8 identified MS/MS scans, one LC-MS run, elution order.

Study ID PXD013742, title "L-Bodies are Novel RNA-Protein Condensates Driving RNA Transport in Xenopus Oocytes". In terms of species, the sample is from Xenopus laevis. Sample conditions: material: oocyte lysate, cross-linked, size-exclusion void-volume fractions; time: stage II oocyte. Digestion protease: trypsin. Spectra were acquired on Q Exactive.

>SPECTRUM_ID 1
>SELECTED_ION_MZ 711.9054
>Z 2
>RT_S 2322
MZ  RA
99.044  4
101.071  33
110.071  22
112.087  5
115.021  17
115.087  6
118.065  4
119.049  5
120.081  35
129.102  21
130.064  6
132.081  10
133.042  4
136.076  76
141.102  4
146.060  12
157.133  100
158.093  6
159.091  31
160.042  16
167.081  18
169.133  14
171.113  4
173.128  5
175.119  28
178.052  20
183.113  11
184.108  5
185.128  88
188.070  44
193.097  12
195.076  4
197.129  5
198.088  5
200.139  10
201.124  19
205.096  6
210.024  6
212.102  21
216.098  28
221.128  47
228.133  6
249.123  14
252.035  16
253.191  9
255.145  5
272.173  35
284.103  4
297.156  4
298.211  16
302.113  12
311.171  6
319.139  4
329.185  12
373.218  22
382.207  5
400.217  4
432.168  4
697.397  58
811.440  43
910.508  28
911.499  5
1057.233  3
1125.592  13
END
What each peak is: 175.119 y1 +R, 272.173 y2 +P, 373.218 y3 +T, 697.397 y6 +PNL, 811.440 y7 +N, 910.508 y8 +V, 1125.592 y10 +SQ, 185.128 b2 +AI, 298.211 b3 +L, 158.093 y1-NH3, 255.145 y2-NH3, 157.133 a2, 311.171 int(VNP), 101.071 imm. Q, 112.087 imm. R-NH3
Best hit: AILSQVNPNLTPR
Estimated confidence: very high, 99%
Order taken from the database: A1-I2, S4-Q5, P8-L10

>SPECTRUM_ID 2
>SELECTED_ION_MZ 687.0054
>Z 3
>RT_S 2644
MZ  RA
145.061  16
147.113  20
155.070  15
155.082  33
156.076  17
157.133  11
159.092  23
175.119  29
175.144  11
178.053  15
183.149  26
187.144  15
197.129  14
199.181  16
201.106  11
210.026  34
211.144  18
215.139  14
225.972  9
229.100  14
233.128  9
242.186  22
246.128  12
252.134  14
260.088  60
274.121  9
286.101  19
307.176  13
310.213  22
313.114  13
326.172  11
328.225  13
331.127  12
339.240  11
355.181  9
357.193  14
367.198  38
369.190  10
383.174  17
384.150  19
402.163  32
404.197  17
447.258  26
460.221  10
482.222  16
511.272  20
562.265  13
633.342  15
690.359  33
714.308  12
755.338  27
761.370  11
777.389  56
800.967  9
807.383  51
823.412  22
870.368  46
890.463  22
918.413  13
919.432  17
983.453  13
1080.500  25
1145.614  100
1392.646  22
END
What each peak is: 147.113 y1 +K, 367.198 y3 +GY, 482.222 y4 +D, 755.338 y6 +C(+57.02)L, 870.368 y7 +D, 983.453 y8 +L, 1080.500 y9 +P, 1392.646 y12 +PTN
Best hit: GVPGPMKPTNPLDC(+57.02)LDGYK
Estimated confidence: high, 90%
Order taken from the database: G1-K7, P8-N10, C14-L15, G17-Y18

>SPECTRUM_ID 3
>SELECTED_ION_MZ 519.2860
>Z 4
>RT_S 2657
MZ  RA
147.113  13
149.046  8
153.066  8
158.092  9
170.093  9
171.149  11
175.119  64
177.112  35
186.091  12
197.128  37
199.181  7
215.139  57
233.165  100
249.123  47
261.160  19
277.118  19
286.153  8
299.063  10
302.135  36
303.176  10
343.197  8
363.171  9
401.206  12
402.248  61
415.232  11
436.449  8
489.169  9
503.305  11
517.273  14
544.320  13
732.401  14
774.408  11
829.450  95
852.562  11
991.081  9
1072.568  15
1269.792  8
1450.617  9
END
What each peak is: 175.119 y1 +R, 303.176 y3 +GA, 402.248 y4 +V, 517.273 y5 +D, 732.401 y7 +SK, 829.450 y8 +P, 415.232 y8++, 1072.568 y10 +KD, 261.160 b2 +LF, 158.092 y1-NH3, 286.153 y3-NH3, 233.165 a2, 249.123 int(FE-CO), 277.118 int(FE), 302.135 int(SDV), 343.197 int(VKD), 401.206 int(SDVV)
Best hit: LFEISDVVVKDPSKDVGAR
Estimated confidence: high, 90%
Order taken from the database: L1-F2, E3-V9, K10-D11, S13-K14, G17-A18

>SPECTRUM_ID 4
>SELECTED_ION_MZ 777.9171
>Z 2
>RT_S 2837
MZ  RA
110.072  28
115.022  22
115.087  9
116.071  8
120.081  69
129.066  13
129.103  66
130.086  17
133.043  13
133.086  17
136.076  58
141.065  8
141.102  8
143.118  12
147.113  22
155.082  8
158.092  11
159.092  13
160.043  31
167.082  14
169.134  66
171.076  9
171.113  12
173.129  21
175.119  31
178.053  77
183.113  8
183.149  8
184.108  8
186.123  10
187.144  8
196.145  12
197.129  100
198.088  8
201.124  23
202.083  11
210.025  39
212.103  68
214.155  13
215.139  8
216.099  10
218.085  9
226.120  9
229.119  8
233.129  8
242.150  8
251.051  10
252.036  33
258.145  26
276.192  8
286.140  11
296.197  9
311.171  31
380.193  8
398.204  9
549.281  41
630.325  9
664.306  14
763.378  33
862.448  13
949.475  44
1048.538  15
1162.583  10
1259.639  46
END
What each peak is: 175.119 y1 +R, 549.281 y4 +LTC(+57.02), 664.306 y5 +D, 763.378 y6 +V, 862.448 y7 +V, 949.475 y8 +S, 1048.538 y9 +V, 1162.583 y10 +N, 1259.639 y11 +P, 630.325 y11++, 197.129 b2 +VP, 296.197 b3 +V, 158.092 y1-NH3, 169.134 a2, 311.171 int(VPN), 398.204 int(PNVS), 133.043 imm. C(cam)
Best hit: VPVPNVSVVDLTC(+57.02)R
Estimated confidence: very high, 99%
Order taken from the database: V1-P2, L11-C13

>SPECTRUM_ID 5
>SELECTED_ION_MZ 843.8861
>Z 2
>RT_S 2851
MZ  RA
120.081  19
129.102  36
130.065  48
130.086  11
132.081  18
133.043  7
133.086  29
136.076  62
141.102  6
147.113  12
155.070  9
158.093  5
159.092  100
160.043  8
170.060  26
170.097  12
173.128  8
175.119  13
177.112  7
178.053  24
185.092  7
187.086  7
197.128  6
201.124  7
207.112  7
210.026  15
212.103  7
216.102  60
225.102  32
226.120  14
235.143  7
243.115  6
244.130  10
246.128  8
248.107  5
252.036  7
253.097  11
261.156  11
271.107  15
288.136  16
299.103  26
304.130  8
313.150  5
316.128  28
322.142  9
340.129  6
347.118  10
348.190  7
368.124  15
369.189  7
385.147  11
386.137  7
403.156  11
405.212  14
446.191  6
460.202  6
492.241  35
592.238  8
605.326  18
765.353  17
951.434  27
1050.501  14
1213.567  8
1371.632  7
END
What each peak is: 147.113 y1 +K, 261.156 y2 +N, 348.190 y3 +S, 405.212 y4 +G, 492.241 y5 +S, 605.326 y6 +I, 765.353 y7 +C(+57.02), 951.434 y8 +W, 1050.501 y9 +V, 1213.567 y10 +Y, 1371.632 y12 +SA, 316.128 b2 +WE, 403.156 b3 +S, 129.102 y1-H2O, 130.086 y1-NH3, 244.130 y2-NH3, 385.147 b3-H2O, 288.136 a2, 173.128 int(IS-CO), 201.124 int(IS), 304.130 int(SAY-H2O), 322.142 int(SAY), 347.118 int(WC(+57.02)), 460.202 int(WC(+57.02)I), 133.043 imm. C(cam), 136.076 imm. Y, 159.092 imm. W
Best hit: WESAYVWC(+57.02)ISGSNK
Estimated confidence: very high, 99%
Order taken from the database: W1-E2

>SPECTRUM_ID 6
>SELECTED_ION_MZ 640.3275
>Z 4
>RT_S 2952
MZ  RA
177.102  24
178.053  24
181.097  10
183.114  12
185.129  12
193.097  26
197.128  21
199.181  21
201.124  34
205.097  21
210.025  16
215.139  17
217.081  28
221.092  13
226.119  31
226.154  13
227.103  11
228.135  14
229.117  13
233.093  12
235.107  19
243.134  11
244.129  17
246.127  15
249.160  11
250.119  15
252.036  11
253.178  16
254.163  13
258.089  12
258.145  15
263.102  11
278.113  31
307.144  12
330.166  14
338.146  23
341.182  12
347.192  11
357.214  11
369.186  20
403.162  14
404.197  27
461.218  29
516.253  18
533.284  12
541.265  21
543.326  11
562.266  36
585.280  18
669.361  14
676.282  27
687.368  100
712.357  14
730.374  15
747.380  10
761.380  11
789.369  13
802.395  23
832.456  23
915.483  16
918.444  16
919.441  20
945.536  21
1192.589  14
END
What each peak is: 347.192 y3 +AEK, 687.368 y6 +PKD, 802.395 y7 +D, 915.483 y8 +I, 1192.589 y10 +NY, 244.129 b2 +DK, 357.214 b3 +I, 258.145 b5++ +TG, 730.374 b7 +QS, 330.166 y3-NH3, 669.361 y6-H2O, 226.119 b2-H2O, 227.103 b2-NH3, 712.357 b7-H2O, 278.113 int(GYG), 341.182 int(DPK), 541.265 int(PKDAE)
Best hit: DKITGQSLGYGFVNYIDPKDAEK
Estimated confidence: high, 90%
Order taken from the database: D1-K2, T4-G5, Q6-S7, L8-V13, N14-Y15, P18-D20, A21-K23

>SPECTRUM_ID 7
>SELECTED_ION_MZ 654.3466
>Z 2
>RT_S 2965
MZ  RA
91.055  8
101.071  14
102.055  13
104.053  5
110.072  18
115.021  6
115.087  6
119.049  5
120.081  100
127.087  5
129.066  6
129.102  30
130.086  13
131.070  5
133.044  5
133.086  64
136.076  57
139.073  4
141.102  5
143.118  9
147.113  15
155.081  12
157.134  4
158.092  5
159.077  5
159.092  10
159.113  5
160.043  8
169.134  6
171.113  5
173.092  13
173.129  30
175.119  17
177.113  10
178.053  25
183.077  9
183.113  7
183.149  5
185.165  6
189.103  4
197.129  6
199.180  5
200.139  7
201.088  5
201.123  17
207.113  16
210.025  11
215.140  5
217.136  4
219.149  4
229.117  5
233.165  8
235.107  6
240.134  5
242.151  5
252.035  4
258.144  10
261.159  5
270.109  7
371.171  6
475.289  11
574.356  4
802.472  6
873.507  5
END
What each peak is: 147.113 y1 +K, 475.289 y4 +SLQ, 574.356 y5 +V, 802.472 y7 +DL, 873.507 y8 +A, 201.088 b2 +EA, 129.102 y1-H2O, 130.086 y1-NH3, 258.144 y2-NH3, 183.077 b2-H2O, 270.109 b3-H2O, 102.055 a1, 173.092 a2, 101.071 imm. Q, 120.081 imm. F
Best hit: EASFADLVSLQK
Estimated confidence: very high, 99%
Order taken from the database: E1-A2, S3-F4, D6-L7, S9-Q11

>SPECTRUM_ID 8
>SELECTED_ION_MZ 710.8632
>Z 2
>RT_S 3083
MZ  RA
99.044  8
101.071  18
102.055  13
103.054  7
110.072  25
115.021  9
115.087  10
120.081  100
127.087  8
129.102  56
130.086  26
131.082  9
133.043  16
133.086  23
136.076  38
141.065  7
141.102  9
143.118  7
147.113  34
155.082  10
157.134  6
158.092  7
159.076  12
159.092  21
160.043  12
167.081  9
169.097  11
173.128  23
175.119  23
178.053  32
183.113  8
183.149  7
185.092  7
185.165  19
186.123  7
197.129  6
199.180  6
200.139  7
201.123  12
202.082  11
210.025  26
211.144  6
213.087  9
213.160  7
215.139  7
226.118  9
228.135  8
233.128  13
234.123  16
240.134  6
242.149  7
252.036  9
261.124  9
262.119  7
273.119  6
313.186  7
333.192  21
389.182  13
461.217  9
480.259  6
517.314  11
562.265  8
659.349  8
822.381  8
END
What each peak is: 147.113 y1 +K, 333.192 y2 +W, 517.314 y4 +AL, 159.076 b2 +AS, 273.119 b3 +N, 129.102 y1-H2O, 130.086 y1-NH3, 141.065 b2-H2O, 131.082 a2, 313.186 int(LQA), 101.071 imm. Q, 102.055 imm. E, 120.081 imm. F, 159.092 imm. W
Best hit: ASNFENLQALWK
Estimated confidence: high, 90%
Order taken from the database: A1-S2, F4-Q8, A9-L10